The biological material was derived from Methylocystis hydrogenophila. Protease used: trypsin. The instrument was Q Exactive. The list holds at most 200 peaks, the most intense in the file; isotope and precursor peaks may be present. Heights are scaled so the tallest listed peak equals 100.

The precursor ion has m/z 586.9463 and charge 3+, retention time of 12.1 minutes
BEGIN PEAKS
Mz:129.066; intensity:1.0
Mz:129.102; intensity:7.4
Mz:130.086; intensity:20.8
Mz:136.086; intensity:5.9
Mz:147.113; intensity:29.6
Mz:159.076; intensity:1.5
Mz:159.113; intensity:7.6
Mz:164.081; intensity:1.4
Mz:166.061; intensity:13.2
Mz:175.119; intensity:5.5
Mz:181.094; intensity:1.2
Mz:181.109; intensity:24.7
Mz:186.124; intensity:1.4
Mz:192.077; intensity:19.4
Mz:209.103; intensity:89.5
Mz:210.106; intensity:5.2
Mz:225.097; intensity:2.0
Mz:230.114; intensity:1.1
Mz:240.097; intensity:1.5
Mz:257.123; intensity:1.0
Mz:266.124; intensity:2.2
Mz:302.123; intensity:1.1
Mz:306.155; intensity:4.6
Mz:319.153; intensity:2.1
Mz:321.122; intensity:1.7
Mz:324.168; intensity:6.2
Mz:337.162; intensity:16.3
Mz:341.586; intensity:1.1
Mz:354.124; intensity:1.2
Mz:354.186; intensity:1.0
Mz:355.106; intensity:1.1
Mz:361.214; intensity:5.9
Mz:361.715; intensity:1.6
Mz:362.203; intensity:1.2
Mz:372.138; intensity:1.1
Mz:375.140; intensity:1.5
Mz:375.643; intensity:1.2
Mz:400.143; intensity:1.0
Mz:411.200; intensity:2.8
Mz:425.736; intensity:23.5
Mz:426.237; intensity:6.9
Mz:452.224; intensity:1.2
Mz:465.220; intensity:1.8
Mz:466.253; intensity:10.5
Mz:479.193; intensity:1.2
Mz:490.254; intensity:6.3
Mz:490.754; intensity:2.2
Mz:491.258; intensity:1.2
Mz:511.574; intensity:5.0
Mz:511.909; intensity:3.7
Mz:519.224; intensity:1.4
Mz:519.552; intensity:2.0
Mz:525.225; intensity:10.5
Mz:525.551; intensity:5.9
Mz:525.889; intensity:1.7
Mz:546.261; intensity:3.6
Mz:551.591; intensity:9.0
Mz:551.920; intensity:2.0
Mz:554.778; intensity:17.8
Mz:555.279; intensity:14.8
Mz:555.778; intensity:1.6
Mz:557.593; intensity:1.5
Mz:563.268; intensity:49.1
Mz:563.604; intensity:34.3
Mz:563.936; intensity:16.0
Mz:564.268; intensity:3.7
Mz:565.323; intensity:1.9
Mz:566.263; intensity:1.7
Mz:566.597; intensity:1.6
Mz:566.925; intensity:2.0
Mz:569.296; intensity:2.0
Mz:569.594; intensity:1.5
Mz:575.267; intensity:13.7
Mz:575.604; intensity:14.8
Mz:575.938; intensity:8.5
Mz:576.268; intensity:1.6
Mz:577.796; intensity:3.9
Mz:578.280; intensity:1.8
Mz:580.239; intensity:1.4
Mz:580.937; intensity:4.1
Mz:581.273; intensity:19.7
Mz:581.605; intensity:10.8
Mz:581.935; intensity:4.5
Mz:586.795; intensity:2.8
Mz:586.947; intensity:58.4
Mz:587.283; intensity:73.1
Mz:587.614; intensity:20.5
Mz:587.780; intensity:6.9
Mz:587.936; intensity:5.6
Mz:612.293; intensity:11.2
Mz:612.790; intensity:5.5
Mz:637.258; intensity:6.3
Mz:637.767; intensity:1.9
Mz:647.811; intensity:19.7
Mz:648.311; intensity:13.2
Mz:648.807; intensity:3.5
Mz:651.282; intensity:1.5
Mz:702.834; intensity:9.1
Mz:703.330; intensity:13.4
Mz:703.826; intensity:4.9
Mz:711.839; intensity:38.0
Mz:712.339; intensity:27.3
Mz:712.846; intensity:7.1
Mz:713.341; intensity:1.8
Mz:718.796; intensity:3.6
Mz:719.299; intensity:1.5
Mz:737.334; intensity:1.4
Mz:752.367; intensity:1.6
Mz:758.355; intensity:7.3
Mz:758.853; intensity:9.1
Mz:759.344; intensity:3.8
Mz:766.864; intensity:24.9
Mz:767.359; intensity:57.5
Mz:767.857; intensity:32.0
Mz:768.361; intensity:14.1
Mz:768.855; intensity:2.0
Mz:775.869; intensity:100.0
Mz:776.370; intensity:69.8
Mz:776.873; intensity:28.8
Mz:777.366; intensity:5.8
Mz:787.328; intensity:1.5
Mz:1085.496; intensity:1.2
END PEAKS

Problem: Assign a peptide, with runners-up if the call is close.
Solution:
1. AHQQADEEERVPHGR (confident)

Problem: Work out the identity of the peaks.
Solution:
| m/z | ion |
|---|---|
| 775.869 | y13^2+ |
| 209.103 | b2 |
| 587.283 | prec^3+ M+1 |
| 776.370 | y13^2+ M+1 |
| 586.947 | prec^3+ |
| 767.359 | y13-NH3^2+ |
| 563.268 | y14^3+ |
| 711.839 | y12^2+ |
| 563.604 | y14^3+ M+1 |
| 767.857 | y13-NH3^2+ M+1 |
| 776.873 | y13^2+ M+2 |
| 712.339 | y12^2+ M+1 |
| 766.864 | y13-H2O^2+ |
| 181.109 | a2 |
| 425.736 | y7^2+ |
| 587.614 | prec^3+ M+2 |
| 581.273 | prec-NH3^3+ |
| 647.811 | y11^2+ |
| 554.778 | y9^2+ |
| 337.162 | b3 |
| 563.936 | y14^3+ M+2 |
| 555.279 | y9^2+ M+1 |
| 768.361 | y13-NH3^2+ M+2 |
| 703.330 | y12-NH3^2+ |
| 648.311 | y11^2+ M+1 |
| 612.293 | y10^2+ |
| 581.605 | prec-NH3^3+ M+1 |
| 466.253 | y4 |
| 702.834 | y12-H2O^2+ |
| 712.846 | y12^2+ M+2 |
| 426.237 | y7^2+ M+1 |
| 490.254 | y8^2+ |
| 361.214 | y6^2+ |
| 612.790 | y10^2+ M+1 |
| 175.119 | y1 |
| 210.106 | b2 M+1 |
| 703.826 | y12-NH3^2+ M+1 |
| 581.935 | prec-NH3^3+ M+2 |
| 564.268 | y14^3+ M+3 |
| 546.261 | y9-NH3^2+ |
| 490.754 | y8^2+ M+1 |
| 266.124 | int(HQ) |
| 319.153 | b3-H2O |
| 565.323 | y5 |
| 713.341 | y12^2+ M+3 |
| 465.220 | b4 |
| 555.778 | y9^2+ M+2 |
| 361.715 | y6^2+ M+1 |
| 651.282 | b6 |
| 491.258 | y8^2+ M+2 |
| 257.123 | int(QQ) |